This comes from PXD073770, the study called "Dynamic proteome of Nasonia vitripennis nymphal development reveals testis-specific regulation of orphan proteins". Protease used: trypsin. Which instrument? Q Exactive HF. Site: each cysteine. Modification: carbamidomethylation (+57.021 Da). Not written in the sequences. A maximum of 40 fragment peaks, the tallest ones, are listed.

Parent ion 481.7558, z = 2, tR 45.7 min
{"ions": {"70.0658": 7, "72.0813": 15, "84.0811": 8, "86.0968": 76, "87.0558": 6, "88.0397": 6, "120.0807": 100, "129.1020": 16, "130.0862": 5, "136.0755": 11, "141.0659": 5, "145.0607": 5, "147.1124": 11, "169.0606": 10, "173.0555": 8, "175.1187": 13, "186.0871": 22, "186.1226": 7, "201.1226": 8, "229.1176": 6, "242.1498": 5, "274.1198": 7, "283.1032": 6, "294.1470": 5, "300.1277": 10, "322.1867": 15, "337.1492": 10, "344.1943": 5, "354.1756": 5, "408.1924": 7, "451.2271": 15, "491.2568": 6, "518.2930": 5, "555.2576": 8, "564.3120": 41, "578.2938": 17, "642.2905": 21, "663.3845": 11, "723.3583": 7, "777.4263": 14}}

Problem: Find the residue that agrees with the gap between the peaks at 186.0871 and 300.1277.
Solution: Here the gap is 114.0406, a match for asparagine (N) with its residue mass of 114.0429.

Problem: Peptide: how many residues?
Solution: Length: 8 residues.

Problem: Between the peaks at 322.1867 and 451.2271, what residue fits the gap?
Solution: Subtraction gives 129.0404, which matches the residue mass of glutamate (E) (129.0426).

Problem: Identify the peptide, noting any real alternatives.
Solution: ANNVLEFR (confidence 0.99)

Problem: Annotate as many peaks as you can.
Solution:
m/z 120.0807: imm. F
m/z 86.0968: imm. L/I
m/z 564.3120: y4
m/z 186.0871: b2
m/z 451.2271: y3
m/z 72.0813: imm. V
m/z 322.1867: y2
m/z 777.4263: y6
m/z 175.1187: y1
m/z 663.3845: y5
m/z 169.0606: b2-NH3
m/z 300.1277: b3
m/z 87.0558: imm. N
m/z 283.1032: b3-NH3

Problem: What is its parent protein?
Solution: Uncharacterized protein (A0A7M7H5T0), residues 24 to 31.

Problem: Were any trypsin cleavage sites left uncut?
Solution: No.